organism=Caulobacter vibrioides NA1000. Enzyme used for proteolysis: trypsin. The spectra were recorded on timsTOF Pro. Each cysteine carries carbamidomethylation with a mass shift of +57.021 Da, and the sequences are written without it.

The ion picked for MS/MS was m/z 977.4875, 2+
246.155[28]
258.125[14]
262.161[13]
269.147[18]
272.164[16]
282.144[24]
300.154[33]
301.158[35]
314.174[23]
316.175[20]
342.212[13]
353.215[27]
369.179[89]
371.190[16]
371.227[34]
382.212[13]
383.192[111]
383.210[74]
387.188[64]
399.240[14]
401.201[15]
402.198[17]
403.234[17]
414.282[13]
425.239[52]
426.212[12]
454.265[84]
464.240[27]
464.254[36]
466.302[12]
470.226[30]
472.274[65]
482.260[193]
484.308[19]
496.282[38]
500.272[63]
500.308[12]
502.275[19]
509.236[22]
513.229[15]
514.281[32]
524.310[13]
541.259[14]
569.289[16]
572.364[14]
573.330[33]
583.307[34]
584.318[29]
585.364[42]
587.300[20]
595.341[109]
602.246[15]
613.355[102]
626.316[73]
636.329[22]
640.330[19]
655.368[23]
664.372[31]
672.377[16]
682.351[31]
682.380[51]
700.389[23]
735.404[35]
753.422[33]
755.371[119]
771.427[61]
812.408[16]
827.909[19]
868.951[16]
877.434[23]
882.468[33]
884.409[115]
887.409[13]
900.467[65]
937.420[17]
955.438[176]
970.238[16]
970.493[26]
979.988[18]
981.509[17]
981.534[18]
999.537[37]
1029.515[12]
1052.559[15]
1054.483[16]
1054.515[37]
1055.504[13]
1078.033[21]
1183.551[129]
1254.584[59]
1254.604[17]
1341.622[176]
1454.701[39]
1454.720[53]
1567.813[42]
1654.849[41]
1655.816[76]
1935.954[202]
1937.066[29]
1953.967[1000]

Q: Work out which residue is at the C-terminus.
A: Arginine [R].

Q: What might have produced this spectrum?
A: EAVSILSAEVAEEGWHAR
Conf.: 0.99
Also possible: none found

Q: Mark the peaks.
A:
246.155 y2+
272.164 a3+
282.144 b3-H2O+
300.154 b3+
369.179 b4-H2O+
371.190 internal-AEVA
371.227 internal-AVSI
383.210 y3+
387.188 b4+
401.201 internal-LSAE
472.274 a5+
482.260 b5-H2O+
500.272 b5+
569.289 y4+
585.364 a6+
595.341 b6-H2O+
613.355 b6+
626.316 y5+
682.380 b7-H2O+
700.389 b7+
753.422 b8-H2O+
755.371 y6+
771.427 b8+
827.909 y15++
877.434 y16++
882.468 b9-H2O+
884.409 y7+
900.467 b9+
937.420 y8-H2O+
955.438 y8+
981.534 b10-H2O+
999.537 b10+
1052.559 b11-H2O+
1054.515 y9+
1183.551 y10+
1254.584 y11+
1341.622 y12+
1454.701 y13+
1567.813 y14+
1654.849 y15+
1953.967 prec+

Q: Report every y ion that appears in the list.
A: y2, y3, y4, y5, y6, y7, y8, y9, y10, y11, y12, y13, y14, y15 and y16.

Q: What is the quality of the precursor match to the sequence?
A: Against the calculated m/z of 977.4869, the error is +0.6 ppm.